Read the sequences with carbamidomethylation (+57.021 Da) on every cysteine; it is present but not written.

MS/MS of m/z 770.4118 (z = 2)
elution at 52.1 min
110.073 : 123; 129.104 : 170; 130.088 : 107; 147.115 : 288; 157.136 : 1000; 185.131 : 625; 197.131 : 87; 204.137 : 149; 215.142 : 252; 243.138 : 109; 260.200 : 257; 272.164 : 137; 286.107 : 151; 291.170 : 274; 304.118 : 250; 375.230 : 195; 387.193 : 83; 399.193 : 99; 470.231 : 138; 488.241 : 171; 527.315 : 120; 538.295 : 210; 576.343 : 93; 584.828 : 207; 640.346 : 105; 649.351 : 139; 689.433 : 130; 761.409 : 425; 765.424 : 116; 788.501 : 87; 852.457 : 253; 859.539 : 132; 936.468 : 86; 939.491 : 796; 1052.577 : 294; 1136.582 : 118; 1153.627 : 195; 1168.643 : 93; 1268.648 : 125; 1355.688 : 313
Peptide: ALSDTLSSNLYDIK
Posterior probability: 99%
Mods: none | Chemical formula: C67H110N16O25 | Theoretical neutral mass: 1538.7828 Da | Share of listed intensity explained: 76% | Bonds covered: 11 of 13 | Measured neutral mass: 1538.809 Da | Order not shown by the fragments: A1-L2, N9-L10
Peaks accounted for:
110.073 : 123 (?); 129.104 : 170 (y1-H2O); 130.088 : 107 (y1-NH3); 147.115 : 288 (y1); 157.136 : 1000 (a2); 185.131 : 625 (b2); 197.131 : 87 (int(TL-H2O)); 204.137 : 149 (?); 215.142 : 252 (int(TL)); 243.138 : 109 (?); 260.200 : 257 (y2); 272.164 : 137 (b3); 286.107 : 151 (int(SDT-H2O)); 291.170 : 274 (?); 304.118 : 250 (int(SDT)); 375.230 : 195 (y3); 387.193 : 83 (b4); 399.193 : 99 (?); 470.231 : 138 (b5-H2O); 488.241 : 171 (b5); 527.315 : 120 (?); 538.295 : 210 (y4); 576.343 : 93 (?); 584.828 : 207 (?); 640.346 : 105 (?); 649.351 : 139 (?); 689.433 : 130 (?); 761.409 : 425 (precursor-H2O^2+); 765.424 : 116 (y6); 788.501 : 87 (?); 852.457 : 253 (y7); 859.539 : 132 (?); 936.468 : 86 (?); 939.491 : 796 (y8); 1052.577 : 294 (y9); 1136.582 : 118 (?); 1153.627 : 195 (y10); 1168.643 : 93 (?); 1268.648 : 125 (y11); 1355.688 : 313 (y12)

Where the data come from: Sample conditions: material: bacterial cells; medium: meat simulation medium; time: exponential growth phase. Proteolysis: trypsin. The measurements used Q Exactive HF-X as the mass spectrometer and HCD for fragmentation.